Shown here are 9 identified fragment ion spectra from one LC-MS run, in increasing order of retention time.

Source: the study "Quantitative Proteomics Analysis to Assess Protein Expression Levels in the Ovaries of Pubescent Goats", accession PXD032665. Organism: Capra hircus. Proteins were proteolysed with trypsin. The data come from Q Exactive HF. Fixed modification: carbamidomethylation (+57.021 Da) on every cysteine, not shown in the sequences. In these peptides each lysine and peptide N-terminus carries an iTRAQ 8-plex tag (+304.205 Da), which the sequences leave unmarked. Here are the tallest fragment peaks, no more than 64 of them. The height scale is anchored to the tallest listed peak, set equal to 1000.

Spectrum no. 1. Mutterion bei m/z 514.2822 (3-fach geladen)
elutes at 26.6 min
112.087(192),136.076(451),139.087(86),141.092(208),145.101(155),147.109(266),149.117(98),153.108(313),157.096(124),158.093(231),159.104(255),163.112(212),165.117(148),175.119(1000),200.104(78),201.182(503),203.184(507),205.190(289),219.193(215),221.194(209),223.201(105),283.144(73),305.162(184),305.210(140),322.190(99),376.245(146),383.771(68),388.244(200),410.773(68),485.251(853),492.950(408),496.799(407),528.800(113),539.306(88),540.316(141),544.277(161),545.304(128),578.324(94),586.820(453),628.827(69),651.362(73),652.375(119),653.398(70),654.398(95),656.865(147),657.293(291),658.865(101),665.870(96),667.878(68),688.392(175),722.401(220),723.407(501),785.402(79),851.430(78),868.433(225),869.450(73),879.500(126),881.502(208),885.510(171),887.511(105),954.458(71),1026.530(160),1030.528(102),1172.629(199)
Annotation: 175.12 is y1 +R, 322.19 is y2 +F, 485.25 is y3 +Y, 657.29 is y5 +GD, 545.30 is y6²⁺ +K, 528.80 is b4²⁺, 158.09 is y1-NH3, 305.16 is y2-NH3, 492.95 is prec-CH4SO³⁺, 112.09 is imm R-NH3, 136.08 is imm Y
Candidate: M[Oxidation]KGDYFR - 0.99
Formula: C55[13C]14H109N17[15N]2O18S; Bonds covered: 5 of 6; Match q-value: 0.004

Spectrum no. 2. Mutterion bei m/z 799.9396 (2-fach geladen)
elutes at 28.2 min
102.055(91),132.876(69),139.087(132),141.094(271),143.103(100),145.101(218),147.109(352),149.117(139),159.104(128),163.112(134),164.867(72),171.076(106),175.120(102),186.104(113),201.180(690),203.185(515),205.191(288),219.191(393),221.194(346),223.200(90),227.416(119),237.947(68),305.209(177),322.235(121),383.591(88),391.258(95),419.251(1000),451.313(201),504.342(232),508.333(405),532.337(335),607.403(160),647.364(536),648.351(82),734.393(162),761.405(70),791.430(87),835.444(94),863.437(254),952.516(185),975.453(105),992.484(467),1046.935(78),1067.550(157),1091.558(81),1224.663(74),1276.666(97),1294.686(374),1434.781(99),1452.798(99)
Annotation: 451.31 is y1 +K, 508.33 is y2 +G, 607.40 is y3 +V, 952.52 is y6 +SEE, 1067.55 is y7 +D, 419.25 is b1 +N, 532.34 is b2 +I, 647.36 is b3 +D, 734.39 is b4 +S, 863.44 is b5 +E, 992.48 is b6 +E, 1091.56 is b7 +V, 975.45 is b6-NH3, 391.26 is a1, 504.34 is a2, 835.44 is a5, 791.43 is prec-NH3²⁺, 102.06 is imm E, 305.21 is whole tag
Candidate: NIDSEEVGK - 0.99
Formula: C54[13C]14H115N17[15N]2O24; Bonds covered: 8 of 8; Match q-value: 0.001

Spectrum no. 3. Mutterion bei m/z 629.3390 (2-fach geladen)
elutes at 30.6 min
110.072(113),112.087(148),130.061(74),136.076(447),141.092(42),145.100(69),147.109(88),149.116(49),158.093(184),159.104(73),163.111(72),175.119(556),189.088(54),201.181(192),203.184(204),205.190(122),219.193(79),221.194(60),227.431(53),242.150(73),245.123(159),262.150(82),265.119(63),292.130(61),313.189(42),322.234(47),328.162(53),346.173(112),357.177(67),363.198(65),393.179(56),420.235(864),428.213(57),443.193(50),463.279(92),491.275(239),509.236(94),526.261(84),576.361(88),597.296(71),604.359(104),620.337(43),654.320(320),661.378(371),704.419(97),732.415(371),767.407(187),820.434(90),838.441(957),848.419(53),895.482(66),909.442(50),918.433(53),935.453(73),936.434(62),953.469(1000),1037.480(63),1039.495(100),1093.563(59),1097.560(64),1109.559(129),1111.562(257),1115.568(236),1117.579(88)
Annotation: 175.12 is y1 +R, 262.15 is y2 +S, 363.20 is y3 +T, 526.26 is y4 +Y, 597.30 is y5 +A, 654.32 is y6 +G, 767.41 is y7 +L, 838.44 is y8 +A, 420.24 is b1 +D, 491.28 is b2 +A, 604.36 is b3 +L, 661.38 is b4 +G, 732.42 is b5 +A, 895.48 is b6 +Y, 158.09 is y1-NH3, 245.12 is y2-NH3, 346.17 is y3-NH3, 509.24 is y4-NH3, 820.43 is y8-H2O, 463.28 is a2, 576.36 is a3, 704.42 is a5, 620.34 is prec-H2O²⁺, 189.09 is int(TS), 242.15 is int(ALG), 265.12 is int(YT), 292.13 is int(GAY), 313.19 is int(ALGA), 393.18 is int(GAYT), 112.09 is imm R-NH3, 136.08 is imm Y
Candidate: DALGAYTSR - 0.99
Formula: C47[13C]7H88N15[15N]O18; Bonds covered: 8 of 8; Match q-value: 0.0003

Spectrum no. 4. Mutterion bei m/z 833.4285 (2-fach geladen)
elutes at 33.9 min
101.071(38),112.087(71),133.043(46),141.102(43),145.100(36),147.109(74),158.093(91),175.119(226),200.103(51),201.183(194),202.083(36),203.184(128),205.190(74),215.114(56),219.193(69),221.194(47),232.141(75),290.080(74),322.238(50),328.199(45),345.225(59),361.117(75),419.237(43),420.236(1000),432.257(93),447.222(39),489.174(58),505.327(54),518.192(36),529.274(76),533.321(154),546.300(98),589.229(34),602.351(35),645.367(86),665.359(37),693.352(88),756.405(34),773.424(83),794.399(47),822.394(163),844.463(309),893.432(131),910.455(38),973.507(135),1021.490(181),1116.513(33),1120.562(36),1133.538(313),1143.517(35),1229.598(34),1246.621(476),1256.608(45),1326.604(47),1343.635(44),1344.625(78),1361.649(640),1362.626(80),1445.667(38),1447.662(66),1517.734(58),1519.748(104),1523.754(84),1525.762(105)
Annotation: 175.12 is y1 +R, 232.14 is y2 +G, 345.23 is y3 +L, 432.26 is y4 +S, 546.30 is y5 +N, 645.37 is y6 +V, 773.42 is y7 +Q, 844.46 is y8 +A, 973.51 is y9 +E, 1133.54 is y10 +C, 1246.62 is y11 +I, 420.24 is b1 +D, 533.32 is b2 +I, 693.35 is b3 +C, 822.39 is b4 +E, 893.43 is b5 +A, 1021.49 is b6 +Q, 1120.56 is b7 +V, 158.09 is y1-NH3, 215.11 is y2-NH3, 328.20 is y3-NH3, 529.27 is y5-NH3, 756.41 is y7-NH3, 1116.51 is y10-NH3, 1229.60 is y11-NH3, 505.33 is a2, 665.36 is a3, 794.40 is a4, 200.10 is int(AQ), 202.08 is int(NS), 290.08 is int(CE), 361.12 is int(CEA), 489.17 is int(CEAQ), 101.07 is imm Q, 112.09 is imm R-NH3, 133.04 is imm C(cam)
Candidate: DICEAQVNSLGR - 0.99
Formula: C61[13C]7H116N21[15N]O24S; Bonds covered: 11 of 11; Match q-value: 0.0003

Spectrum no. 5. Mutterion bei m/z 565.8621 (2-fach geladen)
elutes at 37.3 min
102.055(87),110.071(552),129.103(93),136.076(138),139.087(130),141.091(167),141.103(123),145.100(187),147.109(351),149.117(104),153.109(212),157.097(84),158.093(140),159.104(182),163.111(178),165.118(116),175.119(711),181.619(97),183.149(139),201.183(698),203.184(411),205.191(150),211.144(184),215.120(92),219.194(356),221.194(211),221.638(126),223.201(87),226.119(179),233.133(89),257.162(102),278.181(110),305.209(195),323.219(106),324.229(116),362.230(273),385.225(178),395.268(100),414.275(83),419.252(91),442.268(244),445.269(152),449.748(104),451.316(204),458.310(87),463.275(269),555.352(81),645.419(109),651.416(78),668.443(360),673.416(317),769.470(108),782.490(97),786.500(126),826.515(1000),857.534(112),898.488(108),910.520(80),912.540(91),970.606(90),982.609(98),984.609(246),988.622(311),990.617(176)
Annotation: 175.12 is y1 +R, 458.31 is y4 +LAV, 668.44 is y6 +PL, 362.23 is b1 +G, 463.28 is b2 +T, 673.42 is b4 +PL, 786.50 is b5 +L, 857.53 is b6 +A, 158.09 is y1-NH3, 257.16 is y2-NH3, 651.42 is y6-NH3, 445.27 is b2-H2O, 645.42 is a4, 324.23 is int(PLL), 305.21 is whole tag
Candidate: GTPLLAVR - 0.99
Formula: C44[13C]7H91N14[15N]O13; Bonds covered: 6 of 7; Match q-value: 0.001

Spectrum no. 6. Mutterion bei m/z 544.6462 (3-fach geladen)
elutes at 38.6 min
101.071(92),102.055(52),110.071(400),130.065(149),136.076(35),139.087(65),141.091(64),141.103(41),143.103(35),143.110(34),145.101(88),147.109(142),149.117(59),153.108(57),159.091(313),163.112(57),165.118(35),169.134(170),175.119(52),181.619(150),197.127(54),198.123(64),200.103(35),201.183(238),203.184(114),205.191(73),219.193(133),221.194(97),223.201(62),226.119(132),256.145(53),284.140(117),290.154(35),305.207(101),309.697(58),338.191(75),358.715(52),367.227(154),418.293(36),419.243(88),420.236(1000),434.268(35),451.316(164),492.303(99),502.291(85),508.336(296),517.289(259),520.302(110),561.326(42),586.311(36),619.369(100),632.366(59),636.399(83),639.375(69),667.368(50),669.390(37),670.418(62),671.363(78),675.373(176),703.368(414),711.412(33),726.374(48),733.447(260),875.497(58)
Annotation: 451.32 is y1 +K, 508.34 is y2 +G, 636.40 is y3 +Q, 733.45 is y4 +P, 367.23 is y4²⁺, 420.24 is b1 +D, 517.29 is b2 +P, 703.37 is b3 +W, 619.37 is y3-NH3, 358.72 is y4-NH3²⁺, 675.37 is a3, 169.13 is int(PV-CO), 197.13 is int(PV), 198.12 is int(PQ-CO), 226.12 is int(PQ), 256.15 is int(PW-CO), 284.14 is int(PW), 101.07 is imm Q, 159.09 is imm W
Candidate: DPWPVPQGK - 0.99
Formula: C62[13C]14H118N18[15N]2O19; Bonds covered: 7 of 8; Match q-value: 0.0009

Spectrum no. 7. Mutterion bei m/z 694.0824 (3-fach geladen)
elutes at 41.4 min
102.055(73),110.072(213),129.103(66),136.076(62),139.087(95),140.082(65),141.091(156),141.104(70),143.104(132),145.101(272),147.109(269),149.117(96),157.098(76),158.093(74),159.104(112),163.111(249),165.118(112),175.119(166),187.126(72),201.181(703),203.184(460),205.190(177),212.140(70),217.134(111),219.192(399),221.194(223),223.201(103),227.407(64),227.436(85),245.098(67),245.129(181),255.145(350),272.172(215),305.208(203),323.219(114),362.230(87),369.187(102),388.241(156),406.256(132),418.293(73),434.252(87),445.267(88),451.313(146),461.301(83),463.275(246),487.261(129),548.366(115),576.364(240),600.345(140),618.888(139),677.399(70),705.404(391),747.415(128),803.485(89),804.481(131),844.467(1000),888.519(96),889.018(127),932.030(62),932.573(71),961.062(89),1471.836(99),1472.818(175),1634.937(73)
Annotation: 175.12 is y1 +R, 272.17 is y2 +P, 487.26 is y4 +TN, 600.35 is y5 +I, 747.42 is y6 +F, 844.47 is y7 +P, 406.26 is b1 +T, 463.28 is b2 +G, 576.36 is b3 +L, 705.40 is b4 +E, 804.48 is b5 +V, 618.89 is b6²⁺ +K, 158.09 is y1-NH3, 255.15 is y2-NH3, 369.19 is y3-NH3, 445.27 is b2-H2O, 548.37 is a3, 102.06 is imm E
Candidate: TGLEVKPFITNPR - 0.99
Formula: C81[13C]14H158N24[15N]2O25; Bonds covered: 11 of 12; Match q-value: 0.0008; Protein: Aspartoacylase (ASPA, A0A452G2W5)

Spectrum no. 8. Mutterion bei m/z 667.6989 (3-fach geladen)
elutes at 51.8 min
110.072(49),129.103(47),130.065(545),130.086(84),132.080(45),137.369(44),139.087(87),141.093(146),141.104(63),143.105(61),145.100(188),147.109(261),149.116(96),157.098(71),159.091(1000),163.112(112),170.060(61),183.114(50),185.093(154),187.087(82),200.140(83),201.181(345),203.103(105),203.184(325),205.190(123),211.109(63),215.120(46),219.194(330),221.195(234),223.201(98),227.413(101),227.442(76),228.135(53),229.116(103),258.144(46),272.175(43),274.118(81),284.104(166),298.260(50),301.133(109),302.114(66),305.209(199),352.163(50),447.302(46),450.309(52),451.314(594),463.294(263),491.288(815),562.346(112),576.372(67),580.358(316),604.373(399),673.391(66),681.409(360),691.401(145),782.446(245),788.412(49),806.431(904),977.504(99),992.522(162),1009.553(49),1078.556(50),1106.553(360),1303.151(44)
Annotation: 451.31 is y1 +K, 580.36 is y2 +E, 681.41 is y3 +T, 782.45 is y4 +T, 491.29 is b1 +W, 604.37 is b2 +I, 691.40 is b3 +S, 806.43 is b4 +D, 992.52 is b5 +W, 1106.55 is b6 +N, 562.35 is y2-H2O, 673.39 is b3-H2O, 788.41 is b4-H2O, 463.29 is a1, 576.37 is a2, 1078.56 is a6, 185.09 is int(TT-H2O), 200.14 is int(NL-CO), 203.10 is int(TT), 228.14 is int(NL), 274.12 is int(DW-CO), 302.11 is int(DW), 159.09 is imm W, 305.21 is whole tag
Candidate: WISDWNLTTEK - 0.99
Formula: C78[13C]14H141N21[15N]2O26; Bonds covered: 10 of 10; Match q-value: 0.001; Protein: Eukaryotic translation initiation factor 3 subunit M (EIF3M, A0A8C2QTM1)

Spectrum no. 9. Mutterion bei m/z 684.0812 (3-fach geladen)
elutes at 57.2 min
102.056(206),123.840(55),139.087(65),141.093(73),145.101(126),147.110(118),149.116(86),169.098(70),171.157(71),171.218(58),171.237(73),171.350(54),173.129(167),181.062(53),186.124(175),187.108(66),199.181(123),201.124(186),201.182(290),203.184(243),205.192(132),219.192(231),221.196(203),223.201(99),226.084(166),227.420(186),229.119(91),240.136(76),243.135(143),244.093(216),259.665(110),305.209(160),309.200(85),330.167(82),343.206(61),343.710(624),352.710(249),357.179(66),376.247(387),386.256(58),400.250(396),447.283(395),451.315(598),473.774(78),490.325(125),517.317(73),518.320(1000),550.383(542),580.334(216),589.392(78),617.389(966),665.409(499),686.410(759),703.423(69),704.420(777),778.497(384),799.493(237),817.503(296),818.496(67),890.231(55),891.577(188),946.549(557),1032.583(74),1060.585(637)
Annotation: 451.32 is y1 +K, 550.38 is y2 +V, 665.41 is y3 +D, 778.50 is y4 +L, 891.58 is y5 +L, 376.25 is b1 +A, 447.28 is b2 +A, 518.32 is b3 +A, 617.39 is b4 +V, 704.42 is b5 +S, 817.50 is b6 +L, 946.55 is b7 +E, 1060.59 is b8 +N, 686.41 is b5-H2O, 799.49 is b6-H2O, 490.33 is a3, 589.39 is a4, 169.10 is int(VS-H2O), 173.13 is int(SL-CO), 187.11 is int(VS), 201.12 is int(SL), 229.12 is int(LD), 244.09 is int(EN), 330.17 is int(SLE), 102.06 is imm E, 305.21 is whole tag
Candidate: AAAVSLENVLLDVK - 0.99
Formula: C78[13C]14H160N22[15N]2O27; Bonds covered: 13 of 13; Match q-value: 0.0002